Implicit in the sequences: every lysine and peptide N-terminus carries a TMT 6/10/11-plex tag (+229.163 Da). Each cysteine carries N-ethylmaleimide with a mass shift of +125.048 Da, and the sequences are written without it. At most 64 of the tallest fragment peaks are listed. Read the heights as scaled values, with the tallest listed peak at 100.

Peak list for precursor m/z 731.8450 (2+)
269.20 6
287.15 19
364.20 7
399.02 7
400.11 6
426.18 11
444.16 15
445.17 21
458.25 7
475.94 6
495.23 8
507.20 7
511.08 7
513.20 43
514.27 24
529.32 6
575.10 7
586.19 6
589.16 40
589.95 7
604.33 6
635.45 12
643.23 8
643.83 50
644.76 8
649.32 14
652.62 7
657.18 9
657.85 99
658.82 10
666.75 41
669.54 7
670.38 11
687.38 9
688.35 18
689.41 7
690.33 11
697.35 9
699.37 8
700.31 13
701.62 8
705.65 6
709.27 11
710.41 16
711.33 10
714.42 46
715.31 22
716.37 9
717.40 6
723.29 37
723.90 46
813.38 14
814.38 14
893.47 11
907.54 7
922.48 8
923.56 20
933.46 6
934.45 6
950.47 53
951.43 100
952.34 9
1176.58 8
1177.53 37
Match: CLQNHPEHM
Reliability: 0.95
Modified residues: only the fixed ones
Molecular formula: C59[13C]4H96N17[15N]O18S2
Mass error: +4.0 ppm
Share of listed intensity explained: 23%
Bonds covered: 5 of 8
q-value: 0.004
Protein match: Glycerol-3-phosphate dehydrogenase [NAD(+)], cytoplasmic (Gpd1, P13707)
Measured neutral mass: 1461.675 Da
Fragment assignments: 287.15 (y2) | 513.20 (y4) | 458.25 (b1) | 699.37 (b3) | 813.38 (b4) | 950.47 (b5) | 1176.58 (b7) | 589.16 (b7(2+)) | 269.20 (y2-H2O) | 495.23 (y4-H2O) | 933.46 (b5-NH3) | 922.48 (a5) | 723.29 (precursor-H2O(2+))

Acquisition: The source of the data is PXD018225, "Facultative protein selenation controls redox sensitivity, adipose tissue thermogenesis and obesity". Sample from Mus musculus. Peptides were generated by digestion with trypsin. Recorded with CID fragmentation (instrument: LTQ Orbitrap Velos). Fragments were measured at unit resolution, so match them within 0.5 m/z.